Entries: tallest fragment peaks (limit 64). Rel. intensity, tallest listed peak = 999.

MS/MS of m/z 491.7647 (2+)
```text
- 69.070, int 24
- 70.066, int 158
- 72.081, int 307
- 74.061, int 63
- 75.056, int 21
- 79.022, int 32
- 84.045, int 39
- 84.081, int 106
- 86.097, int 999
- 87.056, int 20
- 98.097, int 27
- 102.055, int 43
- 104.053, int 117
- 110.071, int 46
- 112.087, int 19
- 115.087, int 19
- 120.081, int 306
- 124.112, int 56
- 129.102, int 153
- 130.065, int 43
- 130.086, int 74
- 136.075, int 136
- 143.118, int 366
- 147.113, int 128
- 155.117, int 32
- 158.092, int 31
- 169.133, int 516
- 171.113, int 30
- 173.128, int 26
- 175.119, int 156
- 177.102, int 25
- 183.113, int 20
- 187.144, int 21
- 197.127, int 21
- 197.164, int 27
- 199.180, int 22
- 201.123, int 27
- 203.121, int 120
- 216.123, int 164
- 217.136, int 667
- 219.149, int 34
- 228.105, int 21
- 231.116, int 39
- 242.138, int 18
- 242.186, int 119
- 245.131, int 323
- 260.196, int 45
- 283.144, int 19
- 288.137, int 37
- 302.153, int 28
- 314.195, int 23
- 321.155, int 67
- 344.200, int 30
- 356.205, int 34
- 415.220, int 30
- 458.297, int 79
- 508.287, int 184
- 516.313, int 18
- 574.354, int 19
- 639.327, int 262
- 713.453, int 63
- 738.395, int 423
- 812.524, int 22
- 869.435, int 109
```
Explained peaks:
Imm-L/I 86.10
a2 217.14
y6 738.40
int. GL-CO 143.12
b2 245.13
Imm-V 72.08
y5 639.33
y4 508.29
y1 175.12
Imm-Y 136.08
int. MV-CO 203.12
Imm-M 104.05
y7 869.44
y2-NH3 321.16
int. MV 231.12
int. VMG 288.14
y1-NH3 158.09
int. GL 171.11
b3 344.20
int. MGL 302.15
Imm-R-NH3 112.09
Putative IDs:
  IMVMGLYR, firm
Mods: none; Monoisotopic mass: 981.5140 Da; Error: +0.9 ppm; Share of listed intensity explained: 61%; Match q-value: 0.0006

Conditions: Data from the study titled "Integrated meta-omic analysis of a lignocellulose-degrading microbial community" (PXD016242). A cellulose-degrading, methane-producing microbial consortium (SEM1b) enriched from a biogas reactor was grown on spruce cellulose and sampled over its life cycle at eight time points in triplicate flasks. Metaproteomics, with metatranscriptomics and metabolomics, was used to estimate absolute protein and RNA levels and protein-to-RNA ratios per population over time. Sample details: organism: SEM1b microbial consortium (Ruminiclostridium thermocellum, Coprothermobacter proteolyticus, Methanothermobacter thermautotrophicus and others); material: cells from culture; medium: spruce cellulose medium; time: 13 h. Cleaved with trypsin. Fragmentation was carried out by HCD, with Q Exactive as the instrument.